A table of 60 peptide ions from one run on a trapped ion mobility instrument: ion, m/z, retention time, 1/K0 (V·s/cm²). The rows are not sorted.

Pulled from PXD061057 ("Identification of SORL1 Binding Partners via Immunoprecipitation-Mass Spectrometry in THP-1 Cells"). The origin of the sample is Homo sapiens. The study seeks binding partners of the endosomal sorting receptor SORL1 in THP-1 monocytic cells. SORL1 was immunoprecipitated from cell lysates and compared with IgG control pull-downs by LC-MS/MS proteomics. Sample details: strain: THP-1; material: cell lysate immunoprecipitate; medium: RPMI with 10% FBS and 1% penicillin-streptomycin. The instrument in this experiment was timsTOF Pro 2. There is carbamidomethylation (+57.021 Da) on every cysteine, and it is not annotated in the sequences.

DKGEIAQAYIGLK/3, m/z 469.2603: 38.3 min, 1/K0 0.751
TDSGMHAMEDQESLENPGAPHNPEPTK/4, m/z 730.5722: 32.1 min, 1/K0 0.929
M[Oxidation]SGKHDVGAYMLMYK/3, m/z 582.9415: 33.7 min, 1/K0 0.834
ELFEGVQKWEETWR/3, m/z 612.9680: 56.9 min, 1/K0 0.822
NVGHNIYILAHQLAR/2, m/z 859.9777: 42.7 min, 1/K0 1.120
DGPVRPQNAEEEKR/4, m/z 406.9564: 12.8 min, 1/K0 0.724
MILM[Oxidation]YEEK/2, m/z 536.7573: 32.0 min, 1/K0 0.876
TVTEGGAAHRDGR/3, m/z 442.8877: 1.1 min, 1/K0 0.731
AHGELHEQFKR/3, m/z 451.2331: 10.4 min, 1/K0 0.751
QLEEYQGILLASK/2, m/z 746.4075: 48.0 min, 1/K0 1.003
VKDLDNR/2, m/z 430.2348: 1.6 min, 1/K0 0.751
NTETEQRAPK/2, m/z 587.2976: 1.3 min, 1/K0 0.887
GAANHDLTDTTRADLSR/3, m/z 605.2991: 23.1 min, 1/K0 0.856
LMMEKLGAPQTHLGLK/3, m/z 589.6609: 39.8 min, 1/K0 0.865
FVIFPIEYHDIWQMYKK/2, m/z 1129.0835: 64.5 min, 1/K0 1.348
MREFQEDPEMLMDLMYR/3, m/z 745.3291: 64.2 min, 1/K0 0.886
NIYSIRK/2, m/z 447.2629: 15.8 min, 1/K0 0.782
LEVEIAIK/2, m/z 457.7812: 42.3 min, 1/K0 0.783
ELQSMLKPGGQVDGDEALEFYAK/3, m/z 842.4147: 54.0 min, 1/K0 0.944
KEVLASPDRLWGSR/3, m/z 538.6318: 34.4 min, 1/K0 0.789
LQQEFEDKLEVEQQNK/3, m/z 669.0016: 34.1 min, 1/K0 0.857
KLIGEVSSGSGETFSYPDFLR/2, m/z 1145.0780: 56.4 min, 1/K0 1.231
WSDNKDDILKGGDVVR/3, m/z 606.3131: 34.1 min, 1/K0 0.871
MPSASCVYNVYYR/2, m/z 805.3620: 43.4 min, 1/K0 1.050
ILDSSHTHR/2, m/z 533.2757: 2.9 min, 1/K0 0.851
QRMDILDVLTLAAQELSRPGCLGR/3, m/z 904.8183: 68.9 min, 1/K0 1.081
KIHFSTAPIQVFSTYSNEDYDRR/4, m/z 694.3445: 46.5 min, 1/K0 0.944
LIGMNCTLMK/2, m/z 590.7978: 42.1 min, 1/K0 0.882
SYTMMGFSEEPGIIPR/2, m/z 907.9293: 58.0 min, 1/K0 1.068
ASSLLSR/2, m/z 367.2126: 17.5 min, 1/K0 0.723
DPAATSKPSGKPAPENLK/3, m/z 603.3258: 16.9 min, 1/K0 0.856
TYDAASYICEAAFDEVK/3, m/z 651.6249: 58.8 min, 1/K0 0.906
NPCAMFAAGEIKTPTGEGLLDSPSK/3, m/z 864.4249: 53.0 min, 1/K0 0.955
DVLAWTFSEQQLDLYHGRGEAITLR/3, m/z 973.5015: 63.1 min, 1/K0 1.060
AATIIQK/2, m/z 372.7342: 14.1 min, 1/K0 0.706
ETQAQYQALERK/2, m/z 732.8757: 18.7 min, 1/K0 0.991
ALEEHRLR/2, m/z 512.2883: 10.4 min, 1/K0 0.851
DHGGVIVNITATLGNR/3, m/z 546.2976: 48.4 min, 1/K0 0.835
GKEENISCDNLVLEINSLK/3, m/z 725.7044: 53.5 min, 1/K0 0.880
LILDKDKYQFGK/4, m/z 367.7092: 32.1 min, 1/K0 0.734
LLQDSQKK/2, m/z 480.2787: 1.9 min, 1/K0 0.830
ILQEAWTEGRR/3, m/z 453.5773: 28.1 min, 1/K0 0.747
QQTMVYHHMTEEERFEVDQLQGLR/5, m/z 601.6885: 44.7 min, 1/K0 0.871
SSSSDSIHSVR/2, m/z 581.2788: 10.7 min, 1/K0 0.890
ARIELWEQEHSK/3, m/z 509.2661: 25.1 min, 1/K0 0.790
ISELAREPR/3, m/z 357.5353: 17.1 min, 1/K0 0.727
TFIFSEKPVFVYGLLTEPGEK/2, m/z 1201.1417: 65.4 min, 1/K0 1.325
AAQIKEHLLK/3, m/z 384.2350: 16.4 min, 1/K0 0.686
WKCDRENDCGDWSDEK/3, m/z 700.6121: 21.5 min, 1/K0 0.835
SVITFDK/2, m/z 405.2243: 28.6 min, 1/K0 0.731
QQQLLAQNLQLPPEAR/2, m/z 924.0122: 49.6 min, 1/K0 1.103
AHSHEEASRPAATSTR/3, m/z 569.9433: 2.2 min, 1/K0 0.809
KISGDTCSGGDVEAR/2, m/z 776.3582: 14.3 min, 1/K0 0.972
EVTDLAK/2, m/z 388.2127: 17.7 min, 1/K0 0.736
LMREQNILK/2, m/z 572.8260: 23.5 min, 1/K0 0.912
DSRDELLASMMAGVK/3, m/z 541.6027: 55.1 min, 1/K0 0.818
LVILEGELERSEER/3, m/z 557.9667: 43.2 min, 1/K0 0.813
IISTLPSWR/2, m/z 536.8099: 44.9 min, 1/K0 0.854
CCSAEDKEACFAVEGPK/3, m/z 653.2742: 28.3 min, 1/K0 0.903
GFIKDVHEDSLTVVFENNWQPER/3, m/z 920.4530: 56.8 min, 1/K0 1.000